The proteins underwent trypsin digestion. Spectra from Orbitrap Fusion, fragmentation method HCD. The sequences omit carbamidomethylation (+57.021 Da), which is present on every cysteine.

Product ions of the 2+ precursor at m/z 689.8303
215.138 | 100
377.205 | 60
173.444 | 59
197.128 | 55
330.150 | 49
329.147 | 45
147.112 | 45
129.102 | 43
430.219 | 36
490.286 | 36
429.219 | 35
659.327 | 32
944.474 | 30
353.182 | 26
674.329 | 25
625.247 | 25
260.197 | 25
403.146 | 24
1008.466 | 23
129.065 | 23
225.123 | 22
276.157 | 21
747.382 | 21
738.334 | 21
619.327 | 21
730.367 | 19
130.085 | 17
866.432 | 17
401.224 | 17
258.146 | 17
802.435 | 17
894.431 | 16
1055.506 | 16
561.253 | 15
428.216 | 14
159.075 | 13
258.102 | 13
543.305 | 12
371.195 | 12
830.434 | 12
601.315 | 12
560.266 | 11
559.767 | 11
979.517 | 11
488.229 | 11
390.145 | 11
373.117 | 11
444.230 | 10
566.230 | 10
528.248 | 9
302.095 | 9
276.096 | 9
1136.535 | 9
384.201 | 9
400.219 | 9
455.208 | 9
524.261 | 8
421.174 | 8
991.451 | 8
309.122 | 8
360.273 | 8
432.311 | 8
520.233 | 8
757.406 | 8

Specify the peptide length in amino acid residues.
Its length is 11 residues.

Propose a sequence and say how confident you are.
- EIQNM[Oxidation]QELTEK, probability 0.99

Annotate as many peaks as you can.
y1 147.112; y2 276.157; y3 377.205; y4 490.286; y5 619.327; y6 747.382; y7 894.431; y8 1008.466; y9 1136.535; b3 371.195; y1-H2O 129.102; y1-NH3 130.085; y2-H2O 258.146; y5-H2O 601.315; y6-NH3 730.367; y8-CH4SO 944.474; y8-NH3 991.451; y9-H2O²⁺ 559.767; b2-H2O 225.123; b3-H2O 353.182; a2 215.138; internal QNM[Oxidation] 390.145; y9-H2O²⁺+i 560.266